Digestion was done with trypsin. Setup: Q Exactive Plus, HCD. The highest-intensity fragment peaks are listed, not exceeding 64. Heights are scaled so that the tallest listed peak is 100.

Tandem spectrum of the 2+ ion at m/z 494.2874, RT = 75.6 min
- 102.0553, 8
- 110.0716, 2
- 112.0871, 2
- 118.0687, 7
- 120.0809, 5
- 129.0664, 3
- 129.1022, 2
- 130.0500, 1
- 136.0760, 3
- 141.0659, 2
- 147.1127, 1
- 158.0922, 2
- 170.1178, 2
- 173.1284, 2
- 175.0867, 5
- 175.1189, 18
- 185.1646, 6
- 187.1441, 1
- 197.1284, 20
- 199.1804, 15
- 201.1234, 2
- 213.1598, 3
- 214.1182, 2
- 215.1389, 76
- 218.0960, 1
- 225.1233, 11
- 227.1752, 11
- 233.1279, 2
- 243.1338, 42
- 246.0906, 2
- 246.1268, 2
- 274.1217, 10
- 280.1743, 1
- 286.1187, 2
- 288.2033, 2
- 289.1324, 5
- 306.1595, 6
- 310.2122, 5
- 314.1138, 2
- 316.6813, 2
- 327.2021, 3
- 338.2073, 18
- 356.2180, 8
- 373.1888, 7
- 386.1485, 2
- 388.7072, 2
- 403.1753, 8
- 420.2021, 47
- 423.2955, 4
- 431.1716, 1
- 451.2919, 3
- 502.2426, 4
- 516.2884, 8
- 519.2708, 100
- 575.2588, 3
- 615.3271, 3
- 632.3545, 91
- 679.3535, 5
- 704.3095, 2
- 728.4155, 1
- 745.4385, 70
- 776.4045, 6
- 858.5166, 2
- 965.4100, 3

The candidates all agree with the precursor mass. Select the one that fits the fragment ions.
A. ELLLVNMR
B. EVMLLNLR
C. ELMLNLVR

The answer is A. b and y ions matched: 10 for A, 3 for B and 4 for C.

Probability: 99%
Peak identities: [(102.0553, "a1"), (112.0871, "imm R-17"), (158.0922, "y1-17"), (175.1189, "y1"), (185.1646, "int. LV-28"), (199.1804, "int. LL-28"), (213.1598, "int. LV"), (214.1182, "int. VN"), (215.1389, "a2"), (218.0960, "int. NM-28"), (225.1233, "b2-18"), (227.1752, "int. LL"), (243.1338, "b2"), (246.0906, "int. NM"), (289.1324, "y2-17"), (306.1595, "y2"), (316.6813, "y5(2+)"), (327.2021, "int. LVN"), (338.2073, "b3-18"), (356.2180, "b3"), (403.1753, "y3-17"), (420.2021, "y3"), (451.2919, "b4-18"), (502.2426, "y4-17"), (519.2708, "y4"), (615.3271, "y5-17"), (632.3545, "y5"), (728.4155, "y6-17"), (745.4385, "y6"), (858.5166, "y7")]